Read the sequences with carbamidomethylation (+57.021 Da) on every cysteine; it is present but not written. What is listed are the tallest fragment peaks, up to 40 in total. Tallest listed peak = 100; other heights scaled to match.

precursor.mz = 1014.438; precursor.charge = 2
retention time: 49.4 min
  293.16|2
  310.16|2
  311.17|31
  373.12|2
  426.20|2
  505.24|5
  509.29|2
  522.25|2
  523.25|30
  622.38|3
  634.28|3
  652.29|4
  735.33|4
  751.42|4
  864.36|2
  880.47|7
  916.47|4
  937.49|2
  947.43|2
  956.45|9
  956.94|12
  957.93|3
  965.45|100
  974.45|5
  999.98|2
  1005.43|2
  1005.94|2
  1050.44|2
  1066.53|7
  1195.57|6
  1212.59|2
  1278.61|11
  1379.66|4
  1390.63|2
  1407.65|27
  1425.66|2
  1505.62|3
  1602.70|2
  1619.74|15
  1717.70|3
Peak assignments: 311.17 = y2 +CK[+4.0251], 426.20 = y3 +D, 523.25 = y4 +P, 652.29 = y5 +E, 509.29 = b4, 622.38 = b5 +L, 751.42 = b6 +E, 880.47 = b7 +E, 937.49 = b8 +G, 1066.53 = b9 +E, 1195.57 = b10 +E, 1505.62 = b12 +T[+79.9663]E, 1602.70 = b13 +P, 1717.70 = b14 +D, 293.16 = y2-H2O, 505.24 = y4-H2O, 634.28 = y5-H2O, 735.33 = y6-H3PO4, 864.36 = y7-H3PO4, 1050.44 = y9-H3PO4, 1278.61 = b11-H3PO4, 1407.65 = b12-H3PO4, 1619.74 = b14-H3PO4, 965.45 = p-H3PO4++, 1005.43 = p-H2O++, 373.12 = internal PDC
Top hit: R[+6.0201]AFQLEEGEET[+79.9663]EPDCK[+4.0251]
Confidence: secure
Chemical formula: C74[13C]6H121[2H]4N22O35PS; Share of listed intensity explained: 84%; Backbone bonds with an ion: 11 of 15; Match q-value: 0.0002; From protein: Coilin (COIL, P38432); Organism: Homo sapiens; Measured neutral mass: 2026.861 Da; Order not shown by the fragments: R1-Q4, C15-K16

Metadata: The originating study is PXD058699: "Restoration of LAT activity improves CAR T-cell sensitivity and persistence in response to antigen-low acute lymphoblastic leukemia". Sample organism: Homo sapiens. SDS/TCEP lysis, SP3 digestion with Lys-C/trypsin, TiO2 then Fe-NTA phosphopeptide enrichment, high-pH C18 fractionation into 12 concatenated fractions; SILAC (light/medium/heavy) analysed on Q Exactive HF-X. Recorded for this sample: strain: Jurkat (CD22BBz CAR clone) co-incubated with NALM6; material: cells; time: 15 min co-incubation; extract: phosphopeptides (TiO2 and Fe-NTA enrichment); fraction: high pH fraction 6. Digested with trypsin. The mass spectrometer used was Q Exactive HF-X, with HCD as the fragmentation method.